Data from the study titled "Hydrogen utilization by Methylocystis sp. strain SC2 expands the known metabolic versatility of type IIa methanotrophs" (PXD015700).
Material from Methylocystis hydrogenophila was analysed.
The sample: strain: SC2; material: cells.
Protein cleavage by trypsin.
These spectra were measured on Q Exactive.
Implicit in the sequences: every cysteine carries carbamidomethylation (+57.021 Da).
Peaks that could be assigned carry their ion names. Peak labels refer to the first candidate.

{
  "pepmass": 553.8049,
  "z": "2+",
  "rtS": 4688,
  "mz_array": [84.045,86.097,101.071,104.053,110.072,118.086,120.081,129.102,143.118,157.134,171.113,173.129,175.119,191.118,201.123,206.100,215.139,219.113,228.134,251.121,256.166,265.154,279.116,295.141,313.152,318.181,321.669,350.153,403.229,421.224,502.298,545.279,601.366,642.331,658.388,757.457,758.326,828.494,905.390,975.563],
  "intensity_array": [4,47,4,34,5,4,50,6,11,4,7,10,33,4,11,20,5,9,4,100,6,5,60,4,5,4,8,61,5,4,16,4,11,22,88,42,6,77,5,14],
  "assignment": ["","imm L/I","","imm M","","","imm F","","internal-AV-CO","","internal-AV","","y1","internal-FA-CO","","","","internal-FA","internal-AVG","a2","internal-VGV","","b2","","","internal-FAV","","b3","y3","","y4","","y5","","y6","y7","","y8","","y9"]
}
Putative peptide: MFAVGVVIDR
Probability: 0.99
Mods: none
Elemental formula: C50H83N13O13S
Precursor error: -0.1 ppm
Intensity explained: 83%
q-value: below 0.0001
Residues whose order the peaks leave open: I8-D9